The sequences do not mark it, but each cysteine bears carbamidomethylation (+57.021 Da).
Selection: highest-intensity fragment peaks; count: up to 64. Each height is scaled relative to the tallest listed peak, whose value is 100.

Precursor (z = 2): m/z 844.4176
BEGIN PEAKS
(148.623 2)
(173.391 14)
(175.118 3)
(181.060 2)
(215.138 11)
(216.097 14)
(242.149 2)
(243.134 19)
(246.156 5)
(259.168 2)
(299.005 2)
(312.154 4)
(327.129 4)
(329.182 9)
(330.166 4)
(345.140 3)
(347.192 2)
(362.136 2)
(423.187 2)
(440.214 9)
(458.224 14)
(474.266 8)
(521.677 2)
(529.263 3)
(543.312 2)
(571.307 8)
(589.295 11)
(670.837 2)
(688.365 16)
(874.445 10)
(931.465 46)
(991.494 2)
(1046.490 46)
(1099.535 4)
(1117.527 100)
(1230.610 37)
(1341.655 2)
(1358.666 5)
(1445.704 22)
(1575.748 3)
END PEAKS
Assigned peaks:
175.12,y1
246.16,y2
474.27,y4
589.30,y5
688.37,y6
874.45,y7
931.47,y8
1046.49,y9
1117.53,y10
1230.61,y11
1358.67,y12
1445.70,y13
243.13,b2
330.17,b3
458.22,b4
571.31,b5
1099.54,b10
1341.66,y12-NH3
670.84,y12-H2O 2+
312.15,b3-H2O
440.21,b4-H2O
215.14,a2
543.31,a5
216.10,int SQ
242.15,int QI
327.13,int ESQ-H2O
329.18,int SQI
345.14,int ESQ
Peptide candidates:
- IESQIADGWVDEVAR | 0.99
Modifications: none; Monoisotopic mass: 1686.8213 Da; Precursor error: -0.4 ppm; Share of listed intensity explained: 92%; Cleavages seen: 12 of 14; Taxon: Ferrimicrobium acidiphilum; Neutral mass: 1686.821 Da; Order taken from the database: I1-E2, E12-V13

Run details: Sample from Ferrimicrobium acidiphilum DSM 19497. Sample conditions: run type: fraction series; strain: DSM 19497; material: cells; fraction: basic reverse phase fraction 06. The proteins were cleaved with trypsin. Fragmentation by HCD; spectra measured on Orbitrap Fusion.